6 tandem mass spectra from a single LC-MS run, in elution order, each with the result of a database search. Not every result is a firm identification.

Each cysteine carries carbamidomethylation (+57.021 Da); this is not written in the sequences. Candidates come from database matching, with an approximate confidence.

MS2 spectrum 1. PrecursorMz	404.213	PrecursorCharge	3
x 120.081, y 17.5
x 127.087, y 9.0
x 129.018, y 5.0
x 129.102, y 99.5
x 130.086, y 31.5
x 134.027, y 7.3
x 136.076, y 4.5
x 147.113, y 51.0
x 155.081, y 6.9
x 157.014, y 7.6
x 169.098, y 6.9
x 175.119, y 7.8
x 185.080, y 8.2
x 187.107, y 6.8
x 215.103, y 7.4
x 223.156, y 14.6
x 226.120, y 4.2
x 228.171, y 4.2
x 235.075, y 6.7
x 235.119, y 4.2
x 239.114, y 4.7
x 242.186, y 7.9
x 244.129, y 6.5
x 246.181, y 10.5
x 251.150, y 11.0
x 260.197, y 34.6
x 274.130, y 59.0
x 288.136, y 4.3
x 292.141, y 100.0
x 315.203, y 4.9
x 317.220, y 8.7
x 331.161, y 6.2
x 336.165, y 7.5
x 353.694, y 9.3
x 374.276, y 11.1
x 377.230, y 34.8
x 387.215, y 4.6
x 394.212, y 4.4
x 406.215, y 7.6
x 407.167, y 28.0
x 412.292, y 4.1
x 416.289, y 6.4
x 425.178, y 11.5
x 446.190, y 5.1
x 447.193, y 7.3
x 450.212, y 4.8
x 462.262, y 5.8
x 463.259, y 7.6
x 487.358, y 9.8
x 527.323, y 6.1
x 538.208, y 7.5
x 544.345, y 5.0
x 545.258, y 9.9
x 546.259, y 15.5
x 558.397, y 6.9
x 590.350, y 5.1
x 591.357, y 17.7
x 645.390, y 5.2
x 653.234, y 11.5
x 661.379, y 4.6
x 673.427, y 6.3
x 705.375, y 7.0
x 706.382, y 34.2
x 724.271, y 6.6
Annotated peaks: 292.141: b3-H2O, 129.102: y1-H2O, 147.113: y1, 130.086: y1-NH3, 407.167: b4, 653.234: b6, 374.276: y3, 246.181: y2, 487.358: y4, 538.208: b5, 558.397: y5, 724.271: b7, 673.427: y6, 239.114: b2, 228.171: y2-H2O, 412.292: internal ALKV
Match: HTAD[-18.0106]MDALKVK 0.45; alternatively HT[-18.0106]ADMDALKVK 0.25; alternatively HTADMD[-18.0106]ALKVK 0.10
Precursor neutral mass: 1209.617 Da

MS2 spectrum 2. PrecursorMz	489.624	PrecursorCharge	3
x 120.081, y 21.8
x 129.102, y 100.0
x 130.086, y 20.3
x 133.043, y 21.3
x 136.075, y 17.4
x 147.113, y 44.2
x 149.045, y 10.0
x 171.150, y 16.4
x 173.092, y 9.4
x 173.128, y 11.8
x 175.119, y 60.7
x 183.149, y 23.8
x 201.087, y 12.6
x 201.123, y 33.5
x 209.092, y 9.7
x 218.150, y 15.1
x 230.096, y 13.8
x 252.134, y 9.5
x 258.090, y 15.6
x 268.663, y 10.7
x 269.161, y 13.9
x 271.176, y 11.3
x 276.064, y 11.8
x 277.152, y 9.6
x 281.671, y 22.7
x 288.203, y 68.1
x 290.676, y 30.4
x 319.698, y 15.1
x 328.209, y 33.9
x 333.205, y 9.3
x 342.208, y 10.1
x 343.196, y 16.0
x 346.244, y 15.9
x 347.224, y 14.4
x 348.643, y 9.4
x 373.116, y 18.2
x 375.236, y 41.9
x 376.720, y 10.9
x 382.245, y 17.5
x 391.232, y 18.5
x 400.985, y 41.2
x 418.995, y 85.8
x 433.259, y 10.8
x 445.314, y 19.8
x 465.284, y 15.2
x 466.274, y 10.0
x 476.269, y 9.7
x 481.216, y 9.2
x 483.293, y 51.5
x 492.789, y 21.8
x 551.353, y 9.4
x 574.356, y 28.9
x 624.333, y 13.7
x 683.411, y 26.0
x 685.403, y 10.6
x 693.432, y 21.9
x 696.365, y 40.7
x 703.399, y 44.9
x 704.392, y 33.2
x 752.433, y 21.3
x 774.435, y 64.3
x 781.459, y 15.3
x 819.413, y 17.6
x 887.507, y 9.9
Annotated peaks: 129.102: y1-H2O, 774.435: y7, 483.293: b4, 703.399: y6, 147.113: y1, 201.123: y2-NH3, 290.676: b5++, 574.356: y5, 281.671: b5-H2O++, 693.432: b6, 492.789: y9++, 130.086: y1-NH3, 445.314: y4, 382.245: b3, 343.196: y6-H2O++, 346.244: y3, 465.284: b4-H2O, 218.150: y2, 269.161: b2, 252.134: b2-NH3
Match: [+26.0157]-NKITPLAEEVKAK 0.85
Modified residues: an acetaldehyde adduct on the N-terminus
Share of listed intensity explained: 40%
Precursor neutral mass: 1465.850 Da

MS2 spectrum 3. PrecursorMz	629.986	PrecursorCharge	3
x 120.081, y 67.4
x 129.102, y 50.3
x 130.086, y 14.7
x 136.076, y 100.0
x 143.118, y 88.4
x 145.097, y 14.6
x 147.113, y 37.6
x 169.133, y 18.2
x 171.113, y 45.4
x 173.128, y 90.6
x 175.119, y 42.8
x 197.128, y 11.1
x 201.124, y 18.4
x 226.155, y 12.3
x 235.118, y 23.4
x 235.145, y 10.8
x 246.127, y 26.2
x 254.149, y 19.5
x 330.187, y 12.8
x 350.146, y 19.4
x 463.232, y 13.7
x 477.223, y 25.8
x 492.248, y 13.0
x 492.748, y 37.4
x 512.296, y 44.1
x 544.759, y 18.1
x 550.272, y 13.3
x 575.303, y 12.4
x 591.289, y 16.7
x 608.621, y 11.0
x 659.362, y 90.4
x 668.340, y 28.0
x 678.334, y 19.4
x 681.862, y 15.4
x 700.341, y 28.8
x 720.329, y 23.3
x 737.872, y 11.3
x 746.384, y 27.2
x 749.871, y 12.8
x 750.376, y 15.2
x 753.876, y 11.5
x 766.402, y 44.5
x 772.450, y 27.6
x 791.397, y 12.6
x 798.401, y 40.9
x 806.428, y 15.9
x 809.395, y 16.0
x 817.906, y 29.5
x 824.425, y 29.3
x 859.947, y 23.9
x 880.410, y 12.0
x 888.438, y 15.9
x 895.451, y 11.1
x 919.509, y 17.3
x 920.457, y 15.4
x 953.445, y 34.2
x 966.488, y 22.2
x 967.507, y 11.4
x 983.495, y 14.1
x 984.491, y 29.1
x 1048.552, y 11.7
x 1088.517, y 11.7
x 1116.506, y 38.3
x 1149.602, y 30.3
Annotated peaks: 136.076: imm. Y, 659.362: y5, 120.081: imm. F, 512.296: y4, 175.119: y1, 1116.506: b9, 953.445: b8, 817.906: y13++, 772.450: y6, 477.223: b8++, 254.149: b2, 809.395: y13-NH3++, 330.187: y5++, 226.155: a2, 1088.517: a9, 753.876: y12++
Match: [+26.0157]-INQDRQDGYIFSLHR 0.85
Modified residues: an acetaldehyde adduct on the N-terminus
Share of listed intensity explained: 34%
Precursor neutral mass: 1886.936 Da

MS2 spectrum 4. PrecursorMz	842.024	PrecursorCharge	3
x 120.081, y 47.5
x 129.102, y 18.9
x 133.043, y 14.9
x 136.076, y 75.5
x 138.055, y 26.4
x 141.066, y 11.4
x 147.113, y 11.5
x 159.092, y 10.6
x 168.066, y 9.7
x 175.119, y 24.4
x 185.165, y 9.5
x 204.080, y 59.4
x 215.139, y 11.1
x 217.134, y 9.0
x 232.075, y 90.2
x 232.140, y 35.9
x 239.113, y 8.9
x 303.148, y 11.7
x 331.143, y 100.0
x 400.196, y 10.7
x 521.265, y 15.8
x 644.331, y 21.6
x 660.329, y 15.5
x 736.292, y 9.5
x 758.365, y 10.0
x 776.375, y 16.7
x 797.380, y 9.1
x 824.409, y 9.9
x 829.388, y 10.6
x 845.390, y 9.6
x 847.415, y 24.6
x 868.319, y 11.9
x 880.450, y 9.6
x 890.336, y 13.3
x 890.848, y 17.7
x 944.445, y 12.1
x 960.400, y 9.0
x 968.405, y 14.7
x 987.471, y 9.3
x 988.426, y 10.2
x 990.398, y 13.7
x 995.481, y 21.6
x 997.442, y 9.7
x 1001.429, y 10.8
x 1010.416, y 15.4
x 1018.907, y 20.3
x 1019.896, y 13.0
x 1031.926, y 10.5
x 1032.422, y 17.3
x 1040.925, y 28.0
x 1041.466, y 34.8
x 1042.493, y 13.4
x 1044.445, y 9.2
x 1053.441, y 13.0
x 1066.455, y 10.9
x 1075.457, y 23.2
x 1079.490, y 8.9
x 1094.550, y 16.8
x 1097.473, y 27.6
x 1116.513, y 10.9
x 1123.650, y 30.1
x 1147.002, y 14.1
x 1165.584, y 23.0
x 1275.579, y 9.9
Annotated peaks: 331.143: b3, 232.075: b2, 204.080: a2, 120.081: imm. F, 232.140: y2, 1040.925: y19++, 1097.473: y20++, 175.119: y1, 1032.422: y19-NH3++, 133.043: a1, 1147.002: y21++, 990.398: y18++, 890.336: y16++, 303.148: a3, 215.139: internal IT, 1031.926: y19-H2O++
Match: CAVITSIPASATTEFQCNGMDGR with a calcium ion in place of two protons (+37.947 Da); the site is not settled 0.40
Precursor neutral mass: 2523.050 Da

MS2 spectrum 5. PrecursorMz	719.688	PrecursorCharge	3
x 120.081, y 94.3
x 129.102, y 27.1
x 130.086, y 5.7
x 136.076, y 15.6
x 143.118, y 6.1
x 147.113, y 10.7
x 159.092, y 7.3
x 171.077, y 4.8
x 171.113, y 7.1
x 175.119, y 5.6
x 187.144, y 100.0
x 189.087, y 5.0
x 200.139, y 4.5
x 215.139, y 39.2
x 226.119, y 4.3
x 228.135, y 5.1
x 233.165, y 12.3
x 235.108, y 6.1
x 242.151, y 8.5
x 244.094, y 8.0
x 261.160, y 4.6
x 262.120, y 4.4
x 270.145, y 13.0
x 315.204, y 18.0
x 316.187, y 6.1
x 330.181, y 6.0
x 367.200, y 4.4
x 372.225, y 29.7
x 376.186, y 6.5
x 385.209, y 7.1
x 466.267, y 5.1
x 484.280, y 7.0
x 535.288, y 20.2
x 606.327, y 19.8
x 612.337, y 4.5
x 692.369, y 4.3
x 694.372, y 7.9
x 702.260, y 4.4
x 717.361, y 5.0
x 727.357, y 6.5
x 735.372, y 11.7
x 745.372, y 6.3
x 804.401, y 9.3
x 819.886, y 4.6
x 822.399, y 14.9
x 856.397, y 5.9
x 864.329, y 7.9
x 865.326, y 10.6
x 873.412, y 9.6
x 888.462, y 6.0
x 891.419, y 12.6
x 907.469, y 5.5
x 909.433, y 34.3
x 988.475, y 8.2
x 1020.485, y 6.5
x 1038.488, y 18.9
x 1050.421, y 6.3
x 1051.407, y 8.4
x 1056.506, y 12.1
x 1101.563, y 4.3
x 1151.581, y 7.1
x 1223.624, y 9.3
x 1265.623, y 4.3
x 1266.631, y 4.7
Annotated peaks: 187.144: a2, 120.081: imm. F, 215.139: b2, 909.433: y9, 372.225: y4, 129.102: y1-H2O, 535.288: y5, 606.327: y6, 1038.488: y10-H2O, 315.204: y3, 136.076: imm. Y, 822.399: y8, 270.145: internal TS[-18.0106]V, 891.419: y9-H2O, 233.165: internal LF-CO, 1056.506: y10, 735.372: y7, 147.113: y1, 988.475: b9, 244.094: internal QD, 1151.581: y11-H2O, 385.209: b4, 484.280: b5, 727.357: b7, 235.108: internal FS, 316.187: b3, 130.086: y1-NH3, 228.135: internal VQ, 466.267: b5-H2O, 717.361: y7-H2O, 171.077: internal TS[-18.0106], 1266.631: y12-H2O iso1, 261.160: internal LF, 200.139: y2-H2O, 612.337: b6, 367.200: b4-H2O, 262.120: internal FN, 1265.623: y12-H2O, 226.119: internal GPA, 1101.563: b10
Match: TLTS[-18.0106]VQDFNLFSSEAYGPAK 0.60; alternatively TLTSVQDFNLFS[-18.0106]SEAYGPAK 0.25
Precursor neutral mass: 2156.042 Da

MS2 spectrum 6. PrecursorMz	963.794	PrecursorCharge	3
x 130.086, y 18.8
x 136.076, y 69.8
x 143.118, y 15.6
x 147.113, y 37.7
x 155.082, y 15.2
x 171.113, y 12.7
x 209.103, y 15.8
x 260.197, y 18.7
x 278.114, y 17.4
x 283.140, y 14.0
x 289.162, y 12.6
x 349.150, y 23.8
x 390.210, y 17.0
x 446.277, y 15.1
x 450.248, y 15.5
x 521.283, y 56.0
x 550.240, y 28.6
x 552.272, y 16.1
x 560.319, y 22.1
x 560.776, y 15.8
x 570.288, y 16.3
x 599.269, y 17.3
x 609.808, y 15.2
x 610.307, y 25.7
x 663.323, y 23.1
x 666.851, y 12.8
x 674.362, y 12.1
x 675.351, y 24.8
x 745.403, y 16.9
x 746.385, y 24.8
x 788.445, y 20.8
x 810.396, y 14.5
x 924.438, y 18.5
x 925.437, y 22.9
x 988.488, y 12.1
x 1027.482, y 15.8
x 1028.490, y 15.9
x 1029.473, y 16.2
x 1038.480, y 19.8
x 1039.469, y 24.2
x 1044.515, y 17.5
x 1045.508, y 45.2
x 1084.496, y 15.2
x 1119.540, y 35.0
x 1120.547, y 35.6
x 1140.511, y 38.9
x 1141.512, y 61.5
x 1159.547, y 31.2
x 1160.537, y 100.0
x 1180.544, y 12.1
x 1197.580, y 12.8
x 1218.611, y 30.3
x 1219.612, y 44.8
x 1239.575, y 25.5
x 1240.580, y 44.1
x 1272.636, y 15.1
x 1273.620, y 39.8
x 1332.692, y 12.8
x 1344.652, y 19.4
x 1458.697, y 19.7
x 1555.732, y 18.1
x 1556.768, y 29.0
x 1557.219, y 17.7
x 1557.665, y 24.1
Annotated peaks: 1160.537: y10, 136.076: imm. Y, 1045.508: y9, 1273.620: y11, 147.113: y1, 349.150: internal AYN, 560.319: y4, 1458.697: y13, 1344.652: y12, 130.086: y1-NH3, 260.197: y2, 745.403: y6, 570.288: b6-H2O, 1028.490: y9-NH3, 1027.482: b9, 155.082: b2-H2O, 1084.496: b10, 446.277: y3, 283.140: b3-H2O, 1197.580: b11, 1180.544: b11-NH3, 674.362: y5, 988.488: y8
Match: ATQSSLYEFGIAYNAIDGNQ[+0.9840]ANNWIK 0.35; alternatively ATQSSLYEFGIAYNAIDGNQAN[+0.9840]NWIK 0.35; alternatively ATQSSLYEFGIAYNAIDGN[+0.9840]QANNWIK 0.25
Precursor neutral mass: 2888.360 Da

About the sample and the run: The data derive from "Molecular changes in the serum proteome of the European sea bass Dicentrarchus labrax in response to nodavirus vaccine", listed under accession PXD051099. This sample is of Dicentrarchus labrax origin. Conditions of this sample: material: blood serum. The peptides result from digestion with trypsin. The mass spectrometer was Orbitrap Exploris 480.